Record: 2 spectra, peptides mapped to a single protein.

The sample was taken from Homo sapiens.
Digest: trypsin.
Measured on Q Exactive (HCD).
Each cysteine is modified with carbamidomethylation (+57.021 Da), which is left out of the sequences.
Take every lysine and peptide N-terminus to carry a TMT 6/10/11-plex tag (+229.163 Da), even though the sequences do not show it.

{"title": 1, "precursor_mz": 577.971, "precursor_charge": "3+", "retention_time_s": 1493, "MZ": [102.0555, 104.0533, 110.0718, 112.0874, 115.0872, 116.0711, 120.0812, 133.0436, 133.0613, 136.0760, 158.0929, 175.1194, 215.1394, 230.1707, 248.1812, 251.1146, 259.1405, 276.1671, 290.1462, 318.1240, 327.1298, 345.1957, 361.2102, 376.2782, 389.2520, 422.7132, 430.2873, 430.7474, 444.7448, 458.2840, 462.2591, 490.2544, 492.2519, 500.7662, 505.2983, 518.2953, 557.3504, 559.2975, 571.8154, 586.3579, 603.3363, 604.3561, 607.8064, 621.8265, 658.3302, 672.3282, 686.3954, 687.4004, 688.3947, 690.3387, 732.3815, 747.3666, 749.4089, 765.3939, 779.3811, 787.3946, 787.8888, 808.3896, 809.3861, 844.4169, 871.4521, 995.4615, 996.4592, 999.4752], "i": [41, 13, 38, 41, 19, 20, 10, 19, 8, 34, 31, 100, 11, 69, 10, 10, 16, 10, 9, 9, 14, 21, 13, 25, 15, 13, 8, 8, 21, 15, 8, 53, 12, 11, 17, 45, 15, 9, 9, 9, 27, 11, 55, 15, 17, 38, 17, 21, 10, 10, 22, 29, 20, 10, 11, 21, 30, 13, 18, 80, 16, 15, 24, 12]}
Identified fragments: y1 = 175.1194, y2 = 276.1671, y3 = 389.2520, y4 = 518.2953, y6 = 690.3387, y7 = 747.3666, y8 = 844.4169, y8^2 = 422.7132, y9^2 = 500.7662, y11^2 = 621.8265, b1 = 361.2102, b2 = 490.2544, b3 = 603.3363, b4 = 732.3815, b5^2 = 444.7448, b9^2 = 607.8064, b10^2 = 672.3282, y1-17 = 158.0929, y2-17 = 259.1405, y9-17^2 = 492.2519, b5-17 = 871.4521, a2 = 462.2591, IT internal = 215.1394, PGGN[Deamidated] internal = 327.1298, imm(E) = 102.0555, imm(M) = 104.0533, imm(R-17) = 112.0874, cleaved tag = 230.1707
Leading candidate: MELERPGGN[Deamidated]EITR
Posterior probability: 0.99

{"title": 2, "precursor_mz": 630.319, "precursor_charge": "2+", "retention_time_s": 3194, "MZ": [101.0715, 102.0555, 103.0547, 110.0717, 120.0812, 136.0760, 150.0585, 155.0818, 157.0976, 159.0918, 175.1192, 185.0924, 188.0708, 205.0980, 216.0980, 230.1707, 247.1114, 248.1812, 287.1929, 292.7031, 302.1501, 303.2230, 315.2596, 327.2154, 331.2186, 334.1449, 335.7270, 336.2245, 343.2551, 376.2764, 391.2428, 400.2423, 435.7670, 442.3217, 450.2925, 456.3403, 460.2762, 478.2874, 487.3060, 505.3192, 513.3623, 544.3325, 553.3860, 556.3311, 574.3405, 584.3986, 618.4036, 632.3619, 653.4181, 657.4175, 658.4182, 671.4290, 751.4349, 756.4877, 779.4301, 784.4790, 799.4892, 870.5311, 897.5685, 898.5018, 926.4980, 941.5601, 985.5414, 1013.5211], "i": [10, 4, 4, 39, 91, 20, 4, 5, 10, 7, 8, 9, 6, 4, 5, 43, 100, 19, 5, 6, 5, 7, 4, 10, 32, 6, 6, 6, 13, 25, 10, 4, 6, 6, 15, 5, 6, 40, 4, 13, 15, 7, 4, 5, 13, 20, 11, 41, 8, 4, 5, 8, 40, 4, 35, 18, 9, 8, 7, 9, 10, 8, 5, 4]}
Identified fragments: y1 = 150.0585, y2 = 247.1114, y3 = 334.1449, b1 = 331.2186, b2 = 478.2874, b4 = 632.3619, b5 = 779.4301, b6 = 926.4980, b2-18 = 460.2762, a1 = 303.2230, a2 = 450.2925, a5 = 751.4349, a6 = 898.5018, PG internal = 155.0818, SP-28 internal = 157.0976, SP internal = 185.0924, GF internal = 205.0980, FPG internal = 302.1501, imm(F) = 120.0812, cleaved tag = 230.1707
Leading candidate: TFPGFFSPM
Posterior probability: 0.99

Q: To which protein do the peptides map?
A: Fibrinogen alpha chain (FGA, P02671).

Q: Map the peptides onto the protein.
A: MELERPGGNEITR (259-271), TFPGFFSPM (528-536).

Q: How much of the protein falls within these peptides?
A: 3%, that is 22 of 866 residues.